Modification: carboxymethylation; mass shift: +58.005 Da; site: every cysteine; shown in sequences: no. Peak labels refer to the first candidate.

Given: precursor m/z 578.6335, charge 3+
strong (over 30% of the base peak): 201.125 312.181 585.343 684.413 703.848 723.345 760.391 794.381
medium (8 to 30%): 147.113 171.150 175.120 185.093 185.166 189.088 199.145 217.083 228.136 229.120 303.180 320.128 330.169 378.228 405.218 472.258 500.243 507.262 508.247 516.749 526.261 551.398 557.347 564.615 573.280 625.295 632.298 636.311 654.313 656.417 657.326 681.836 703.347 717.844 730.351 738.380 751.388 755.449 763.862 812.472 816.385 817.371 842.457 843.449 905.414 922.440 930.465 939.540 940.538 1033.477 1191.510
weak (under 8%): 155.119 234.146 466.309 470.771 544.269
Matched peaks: 147.113 y1 +K; 234.146 y2 +S; 508.247 y4 +CL; 636.311 y5 +Q; 723.345 y6 +S; 794.381 y7 +A; 922.440 y8 +Q; 472.258 b4; 585.343 b5 +L; 684.413 b6 +V; 812.472 b7 +Q; 940.538 b8 +Q; 470.771 b8^2; 905.414 y8-NH3; 1033.477 y9-NH3; 516.749 y9-H2O^2; 557.347 a5; 656.417 a6
Assignment: SRDLLVQQASQCLSK
Estimated probability: 0.99
Mods: only the fixed ones; Chemical formula: C71H124N22O26S; Monoisotopic mass: 1732.8778 Da; Matched intensity: 32%; Cleavages seen: 10 of 14; Protein match: Heterogeneous nuclear ribonucleoprotein U-like protein 2 (Hnrnpul2, Q00PI9); Protein's organism: Mus musculus; Precursor neutral mass: 1732.879 Da; Order not shown by the fragments: S1-L4, C12-L13

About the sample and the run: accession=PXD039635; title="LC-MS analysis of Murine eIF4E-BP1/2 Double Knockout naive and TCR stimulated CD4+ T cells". Taxon: Mus musculus. Conditions of this sample: material: CD4+ T cells. For digestion, trypsin was used. Instrument: Orbitrap Fusion.